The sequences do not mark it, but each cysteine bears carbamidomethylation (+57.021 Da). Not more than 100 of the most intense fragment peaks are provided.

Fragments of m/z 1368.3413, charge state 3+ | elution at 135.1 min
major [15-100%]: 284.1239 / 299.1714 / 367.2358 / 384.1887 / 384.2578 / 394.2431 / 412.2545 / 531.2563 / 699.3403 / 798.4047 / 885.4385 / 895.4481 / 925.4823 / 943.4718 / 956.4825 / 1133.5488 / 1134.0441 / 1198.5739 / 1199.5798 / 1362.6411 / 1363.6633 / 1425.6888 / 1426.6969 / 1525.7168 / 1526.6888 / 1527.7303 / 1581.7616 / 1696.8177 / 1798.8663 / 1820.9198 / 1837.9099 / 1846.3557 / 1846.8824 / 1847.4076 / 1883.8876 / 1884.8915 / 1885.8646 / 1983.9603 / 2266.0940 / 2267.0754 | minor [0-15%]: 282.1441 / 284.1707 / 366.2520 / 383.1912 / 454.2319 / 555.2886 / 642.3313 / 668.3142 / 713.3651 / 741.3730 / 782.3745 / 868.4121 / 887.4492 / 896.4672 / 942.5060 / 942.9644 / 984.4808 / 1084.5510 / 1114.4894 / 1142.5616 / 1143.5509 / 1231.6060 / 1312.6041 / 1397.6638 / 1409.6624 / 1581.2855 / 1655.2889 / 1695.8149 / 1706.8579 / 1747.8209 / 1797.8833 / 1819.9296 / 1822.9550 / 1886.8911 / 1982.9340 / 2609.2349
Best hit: QLGIPTANFPEQVVDN(deam)LPADVSTGIYYGWASVGSGDVHK [0.35] or QLGIPTANFPEQVVDNLPADVSTGIYYGWASVGSGDVHK as its M+1 isotope [0.20] or QLGIPTANFPEQ(deam)VVDNLPADVSTGIYYGWASVGSGDVHK [0.20] or QLGIPTAN(deam)FPEQVVDNLPADVSTGIYYGWASVGSGDVHK [0.10]
Organism: Cricetulus griseus
Annotation (best match): 282.1441 -> b3-NH3 | 284.1239 -> internal-PAD | 284.1707 -> y2 | 299.1714 -> b3 | 383.1912 -> internal-PADV | 384.1887 -> internal-PTAN | 384.2578 -> a4 | 394.2431 -> b4-H2O | 412.2545 -> b4 | 454.2319 -> internal-PEQV | 531.2563 -> internal-PTANF | 555.2886 -> y5 | 642.3313 -> y6 | 699.3403 -> y7 | 798.4047 -> y8 | 868.4121 -> y9-NH3 | 885.4385 -> y9 | 925.4823 -> b9-NH3 | 942.5060 -> b9 | 956.4825 -> y10 | 1133.5488 -> y22(2+) | 1134.0441 -> y22(2+) iso1 | 1142.5616 -> y11 | 1199.5798 -> y12 | 1362.6411 -> y13 | 1525.7168 -> y14 | 1581.2855 -> y30(2+) | 1695.8149 -> y16 | 1696.8177 -> y16 iso1 | 1706.8579 -> b16-H2O | 1797.8833 -> y34(2+) | 1819.9296 -> b17-H2O | 1820.9198 -> b17-NH3 | 1837.9099 -> b17 | 1846.3557 -> y35(2+) | 1883.8876 -> y18 | 1884.8915 -> y18 iso1 | 1982.9340 -> y19 | 2266.0940 -> y22 | 2609.2349 -> y25

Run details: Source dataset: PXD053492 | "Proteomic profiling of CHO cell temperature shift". Origin (species): Cricetulus griseus. Recorded for this sample: strain: CHO-K1 (monoclonal antibody producing); material: cells; medium: SFM-II; treatment: 37 °C (no shift). The protease here was trypsin. MS/MS on Orbitrap Eclipse, fragmentation by HCD.